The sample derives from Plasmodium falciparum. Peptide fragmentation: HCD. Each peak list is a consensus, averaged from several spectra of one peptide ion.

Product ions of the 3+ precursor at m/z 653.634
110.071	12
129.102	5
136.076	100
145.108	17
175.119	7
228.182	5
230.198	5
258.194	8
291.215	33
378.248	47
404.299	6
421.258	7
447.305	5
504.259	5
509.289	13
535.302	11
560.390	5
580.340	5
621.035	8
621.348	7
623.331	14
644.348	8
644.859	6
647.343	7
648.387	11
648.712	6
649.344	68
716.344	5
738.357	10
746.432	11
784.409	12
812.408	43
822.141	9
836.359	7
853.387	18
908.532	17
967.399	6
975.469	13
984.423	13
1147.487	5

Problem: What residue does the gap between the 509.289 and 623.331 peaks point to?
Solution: Subtraction gives 114.042, which matches the residue mass of asparagine (N) (114.043).

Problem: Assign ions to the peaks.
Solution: 291.22 (y1) | 378.25 (y2) | 509.29 (y3) | 623.33 (y4) | 738.36 (y5) | 853.39 (y6) | 984.42 (y7) | 1147.49 (y8) | 258.19 (b1) | 421.26 (b2) | 535.30 (b3) | 649.34 (b4) | 812.41 (b5) | 975.47 (b6) | 836.36 (y6-NH3) | 967.40 (y7-NH3) | 230.20 (a1) | 621.35 (a4) | 784.41 (a5) | 136.08 (immonium Y) | 145.11 (cleaved tag)

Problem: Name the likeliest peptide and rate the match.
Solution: (+144.10)-LYNNYYMDDNMSK(+144.10) - 99%

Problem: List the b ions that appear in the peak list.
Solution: b1, b2, b3, b4, b5 and b6.

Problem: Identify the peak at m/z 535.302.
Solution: m/z 535.302 = b3; the first 3 residues (LYN), charge 1+.